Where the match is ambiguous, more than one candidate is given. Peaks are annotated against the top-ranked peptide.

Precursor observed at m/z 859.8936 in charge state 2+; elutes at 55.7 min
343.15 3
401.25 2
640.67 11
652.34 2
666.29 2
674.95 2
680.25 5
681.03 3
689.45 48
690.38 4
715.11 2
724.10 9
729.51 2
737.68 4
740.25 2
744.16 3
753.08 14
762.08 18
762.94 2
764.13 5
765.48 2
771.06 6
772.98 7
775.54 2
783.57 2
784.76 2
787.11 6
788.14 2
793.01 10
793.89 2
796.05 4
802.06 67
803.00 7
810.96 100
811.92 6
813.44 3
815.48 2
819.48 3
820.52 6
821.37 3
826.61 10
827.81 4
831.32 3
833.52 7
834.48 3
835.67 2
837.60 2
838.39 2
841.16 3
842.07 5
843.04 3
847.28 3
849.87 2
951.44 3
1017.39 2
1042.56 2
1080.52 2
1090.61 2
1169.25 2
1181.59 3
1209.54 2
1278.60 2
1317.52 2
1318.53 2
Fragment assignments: y3 343.15; y5 666.29; y7 838.39; y8 951.44; y12^2 689.45; y13^2 772.98; b11 1209.54; y7-H2O 820.52; y13-H3PO4^2 724.10; b12-H3PO4 1278.60; y12-H3PO4^2 or y11^2 640.67; parent-H3PO4^2 810.96
Peptide call: SSS[Phospho]PVTELTARS[Phospho]PVK [0.95]
Chemical formula: C66H117N19O30P2
Calculated mass: 1717.7689 Da
Matched intensity: 43%
Species: Mus musculus
Measured neutral mass: 1717.773 Da
Residues the ladder does not order: P4-E7, T9-A10, P13-K15

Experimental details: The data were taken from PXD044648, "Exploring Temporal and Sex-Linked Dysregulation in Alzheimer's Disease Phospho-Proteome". Source organism: Mus musculus. Experimental condition: material: hippocampus; time: 9 months of age; extract: TiO2-enriched phosphopeptides. Digestion was done with trypsin. MS instrument: LTQ Orbitrap Elite | fragmentation: CID. Fragment m/z values are accurate only to about 0.5.